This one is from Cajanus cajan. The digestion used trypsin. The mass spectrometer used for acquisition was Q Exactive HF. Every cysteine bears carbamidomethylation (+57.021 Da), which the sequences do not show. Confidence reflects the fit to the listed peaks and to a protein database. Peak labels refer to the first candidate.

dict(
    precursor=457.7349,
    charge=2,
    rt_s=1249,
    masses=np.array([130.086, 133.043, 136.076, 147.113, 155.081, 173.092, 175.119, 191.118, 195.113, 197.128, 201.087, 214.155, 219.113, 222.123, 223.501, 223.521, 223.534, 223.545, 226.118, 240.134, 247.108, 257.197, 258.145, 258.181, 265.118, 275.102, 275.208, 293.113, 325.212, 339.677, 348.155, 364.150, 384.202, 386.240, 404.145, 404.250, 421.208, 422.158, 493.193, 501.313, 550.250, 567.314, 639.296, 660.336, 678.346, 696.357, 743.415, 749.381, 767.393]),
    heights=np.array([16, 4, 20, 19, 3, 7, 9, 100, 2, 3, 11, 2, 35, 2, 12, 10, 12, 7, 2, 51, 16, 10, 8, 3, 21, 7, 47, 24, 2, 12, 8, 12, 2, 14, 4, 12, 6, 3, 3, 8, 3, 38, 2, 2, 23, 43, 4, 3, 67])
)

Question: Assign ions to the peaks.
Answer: 147.113 = y1 +K, 275.208 = y2 +K, 404.250 = y3 +E, 567.314 = y4 +Y, 696.357 = y5 +E, 767.393 = y6 +A, 384.202 = y6²⁺, 219.113 = b2 +FA, 348.155 = b3 +E, 130.086 = y1-NH3, 257.197 = y2-H2O, 258.181 = y2-NH3, 386.240 = y3-H2O, 678.346 = y5-H2O, 339.677 = y5-H2O²⁺, 749.381 = y6-H2O, 191.118 = a2, 173.092 = int(AE-CO), 201.087 = int(AE), 240.134 = int(EK-H2O), 258.145 = int(EK), 265.118 = int(EY-CO), 275.102 = int(EY-H2O), 293.113 = int(EY), 364.150 = int(AEY), 404.145 = int(EYE-H2O), 421.208 = int(YEK), 422.158 = int(EYE), 493.193 = int(AEYE), 550.250 = int(EYEK), 136.076 = imm(Y)

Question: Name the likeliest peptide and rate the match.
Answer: FAEYEKK
Confidence: very strong, 99%

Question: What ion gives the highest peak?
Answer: For m/z 191.118, the assignment is a2: the first 2 residues (FA), charge 1+, minus CO.

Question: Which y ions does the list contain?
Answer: y1, y2, y3, y4, y5 and y6.